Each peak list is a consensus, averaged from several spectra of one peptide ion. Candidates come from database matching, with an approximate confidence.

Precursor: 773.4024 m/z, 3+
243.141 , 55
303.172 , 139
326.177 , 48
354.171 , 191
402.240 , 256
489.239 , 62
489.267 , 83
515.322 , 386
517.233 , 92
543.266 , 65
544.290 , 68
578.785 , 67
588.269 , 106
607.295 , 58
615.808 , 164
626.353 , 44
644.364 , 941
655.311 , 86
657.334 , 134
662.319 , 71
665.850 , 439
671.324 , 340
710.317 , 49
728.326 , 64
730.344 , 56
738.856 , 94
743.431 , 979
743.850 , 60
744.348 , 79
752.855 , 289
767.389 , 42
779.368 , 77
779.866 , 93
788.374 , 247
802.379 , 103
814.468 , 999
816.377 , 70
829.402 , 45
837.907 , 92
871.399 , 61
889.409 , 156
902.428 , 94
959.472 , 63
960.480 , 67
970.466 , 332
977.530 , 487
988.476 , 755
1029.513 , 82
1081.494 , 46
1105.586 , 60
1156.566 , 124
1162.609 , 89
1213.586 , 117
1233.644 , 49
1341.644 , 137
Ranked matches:
1) FIDAAHFSVPAGQYAVELVAGR | almost certain
Modifications: none | Elemental formula: C107H160N28O30 | Matched intensity: 92% | Bonds covered: 15 of 21
Annotation: 303.172 -> y3 | 354.171 -> internal PAGQ | 402.240 -> y4 | 489.267 -> y9^2 | 515.322 -> y5 | 517.233 -> internal PAGQY | 543.266 -> b10^2 | 544.290 -> y10-H2O^2 | 578.785 -> b11^2 | 588.269 -> internal PAGQYA | 607.295 -> b12^2 | 626.353 -> y6-H2O | 644.364 -> y6 | 655.311 -> b6 | 657.334 -> y13-NH3^2 | 662.319 -> b13-H2O^2 | 665.850 -> y13^2 | 671.324 -> b13^2 | 743.431 -> y7 | 743.850 -> b14-H2O^2 | 744.348 -> b14-NH3^2 | 752.855 -> b14^2 | 767.389 -> p-H2O^3 | 779.368 -> b15-H2O^2 | 779.866 -> b15-NH3^2 | 788.374 -> b15^2 | 802.379 -> b7 | 814.468 -> y8 | 837.907 -> b16^2 | 871.399 -> b8-H2O | 889.409 -> b8 | 902.428 -> b17^2 | 960.480 -> a9 | 970.466 -> b9-H2O | 977.530 -> y9 | 988.476 -> b9 | 1029.513 -> y20^2 | 1105.586 -> y10 | 1156.566 -> b11 | 1162.609 -> y11 | 1213.586 -> b12 | 1233.644 -> y12 | 1341.644 -> b13

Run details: The specimen is from Zea mays. Peptide fragmentation: CID.